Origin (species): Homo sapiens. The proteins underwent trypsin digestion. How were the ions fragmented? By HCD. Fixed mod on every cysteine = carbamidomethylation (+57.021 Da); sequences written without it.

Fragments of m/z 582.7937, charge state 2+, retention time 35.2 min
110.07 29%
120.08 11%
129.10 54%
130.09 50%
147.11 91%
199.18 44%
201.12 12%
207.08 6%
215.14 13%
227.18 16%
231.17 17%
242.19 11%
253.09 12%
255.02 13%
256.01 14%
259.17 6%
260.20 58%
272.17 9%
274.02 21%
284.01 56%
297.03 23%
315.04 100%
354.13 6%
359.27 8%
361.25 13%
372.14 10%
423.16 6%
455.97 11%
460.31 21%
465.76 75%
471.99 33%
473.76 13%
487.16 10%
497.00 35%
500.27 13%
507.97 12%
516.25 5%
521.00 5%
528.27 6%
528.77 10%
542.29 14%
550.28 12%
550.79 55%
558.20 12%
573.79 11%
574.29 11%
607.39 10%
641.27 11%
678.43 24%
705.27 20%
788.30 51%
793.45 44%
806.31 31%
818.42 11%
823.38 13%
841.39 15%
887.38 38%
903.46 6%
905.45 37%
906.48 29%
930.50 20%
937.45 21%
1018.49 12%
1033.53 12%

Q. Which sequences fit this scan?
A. M[Oxidation]SHDAFTVIK
Confidence: confident

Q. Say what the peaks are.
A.
imm(H): 110.07
imm(F): 120.08
y1-H2O: 129.10
y1-NH3: 130.09
y1: 147.11
int(TV): 201.12
a2: 207.08
y2-H2O: 242.19
int(HD): 253.09
y2: 260.20
b3-H2O: 354.13
y3: 359.27
b3: 372.14
b4-CH4SO: 423.16
y4: 460.31
y8^2: 465.76
b4: 487.16
y9-H2O^2: 500.27
precursor-CH4SO^2: 550.79
b5: 558.20
precursor-H2O^2: 573.79
precursor-H2O^2 M+1: 574.29
y5: 607.39
b6-CH4SO: 641.27
y6: 678.43
b6: 705.27
b7-H2O: 788.30
y7: 793.45
b7: 806.31
b8-CH4SO: 841.39
b8-H2O: 887.38
y8: 930.50

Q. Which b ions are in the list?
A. b3, b4, b5, b6 and b7.